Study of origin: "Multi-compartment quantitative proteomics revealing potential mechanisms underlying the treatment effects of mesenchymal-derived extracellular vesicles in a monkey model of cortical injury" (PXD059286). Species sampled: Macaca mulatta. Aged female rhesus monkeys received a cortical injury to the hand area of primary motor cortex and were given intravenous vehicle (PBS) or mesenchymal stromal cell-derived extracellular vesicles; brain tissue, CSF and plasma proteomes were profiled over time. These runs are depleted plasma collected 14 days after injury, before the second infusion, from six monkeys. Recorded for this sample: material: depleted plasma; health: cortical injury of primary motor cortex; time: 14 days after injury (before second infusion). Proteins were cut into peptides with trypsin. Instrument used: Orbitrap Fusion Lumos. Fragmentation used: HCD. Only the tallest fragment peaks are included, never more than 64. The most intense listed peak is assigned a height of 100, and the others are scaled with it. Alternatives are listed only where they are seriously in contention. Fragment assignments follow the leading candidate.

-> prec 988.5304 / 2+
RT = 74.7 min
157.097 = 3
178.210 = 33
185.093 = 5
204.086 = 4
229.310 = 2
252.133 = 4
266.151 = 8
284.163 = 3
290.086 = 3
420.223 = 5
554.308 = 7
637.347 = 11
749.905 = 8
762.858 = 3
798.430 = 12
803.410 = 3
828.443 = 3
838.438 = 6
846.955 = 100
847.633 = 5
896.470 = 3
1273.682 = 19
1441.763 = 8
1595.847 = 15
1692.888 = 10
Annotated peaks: 157.097 a2, 185.093 b2, 252.133 internal PPG, 266.151 b3-H2O, 284.163 b3, 420.223 internal PPGPA, 554.308 y5, 637.347 y11(2+), 749.905 y14(2+), 798.430 y15(2+), 838.438 y7, 846.955 y16(2+), 1273.682 y11, 1441.763 y13, 1595.847 y15, 1692.888 y16
Potential peptides:
1. SPVPPGPAPPLQFHPQGPR, probability 90%
Molecular formula: C92H138N26O23
Precursor mass error: +1.7 ppm
Intensity explained: 79%
Bond coverage: 8 of 18
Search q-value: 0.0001
Order taken from the database: S1-P2, P7-A8, P9-Q12, F13-H14, P15-R19